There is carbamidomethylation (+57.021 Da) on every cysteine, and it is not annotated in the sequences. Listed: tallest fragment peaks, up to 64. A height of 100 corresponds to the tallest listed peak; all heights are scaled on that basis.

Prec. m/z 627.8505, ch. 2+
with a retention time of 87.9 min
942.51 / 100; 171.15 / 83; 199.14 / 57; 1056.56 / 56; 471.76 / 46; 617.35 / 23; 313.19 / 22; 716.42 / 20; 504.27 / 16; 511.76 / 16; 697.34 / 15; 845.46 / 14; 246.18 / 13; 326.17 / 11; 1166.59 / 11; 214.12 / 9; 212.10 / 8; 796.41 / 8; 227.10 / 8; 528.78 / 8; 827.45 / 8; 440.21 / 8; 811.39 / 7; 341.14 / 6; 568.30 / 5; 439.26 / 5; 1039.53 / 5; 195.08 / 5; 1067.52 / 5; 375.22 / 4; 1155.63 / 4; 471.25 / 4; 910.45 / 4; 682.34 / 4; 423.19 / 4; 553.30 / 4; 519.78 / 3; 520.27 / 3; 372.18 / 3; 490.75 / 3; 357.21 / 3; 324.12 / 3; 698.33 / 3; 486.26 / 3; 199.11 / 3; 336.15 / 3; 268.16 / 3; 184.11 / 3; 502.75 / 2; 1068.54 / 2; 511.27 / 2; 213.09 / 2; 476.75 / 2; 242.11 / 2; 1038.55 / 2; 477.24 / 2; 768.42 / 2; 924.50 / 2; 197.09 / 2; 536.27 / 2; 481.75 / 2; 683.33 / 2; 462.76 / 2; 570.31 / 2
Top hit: VVNPEVIEEVK
Conf.: 0.99
Modifications: none; Calculated monoisotopic mass: 1253.6867 Da; Error: -0.2 ppm; Backbone bonds with an ion: 9 of 10; Taxon: Aquifex aeolicus
Annotated peaks: y2 = 246.18, y3 = 375.22, y4 = 504.27, y5 = 617.35, y6 = 716.42, y7 = 845.46, y8 = 942.51, y8^2 = 471.76, y9 = 1056.56, y9^2 = 528.78, y10 = 1155.63, b2 = 199.14, b3 = 313.19, y3-18 = 357.21, y4-18 = 486.26, y7-18 = 827.45, y8-18 = 924.50, y8-18^2 = 462.76, y9-18 = 1038.55, y9-17 = 1039.53, y9-18^2 = 519.78, y9-17^2 = 520.27, a2 = 171.15, internal NP-28 = 184.11, internal PE-28 = 199.11, internal NP = 212.10, internal VN = 214.12, internal PE = 227.10, internal PEV = 326.17, internal NPE = 341.14, internal IEE = 372.18, internal PEVI = 439.26, internal VNPE = 440.21, internal EVIE = 471.25, internal PEVIE = 568.30, internal PEVIEE = 697.34

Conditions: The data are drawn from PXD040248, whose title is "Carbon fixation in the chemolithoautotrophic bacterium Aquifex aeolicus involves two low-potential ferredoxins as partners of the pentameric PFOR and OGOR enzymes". Material from Aquifex aeolicus was analysed. Conditions of this sample: strain: VF5; material: cells; medium: SME mineral medium with thiosulfate under H2/CO2; time: late exponential phase; extract: total protein extract (5% SDS), S-Trap digestion. Enzyme: trypsin. Spectra from Q Exactive, fragmentation method HCD.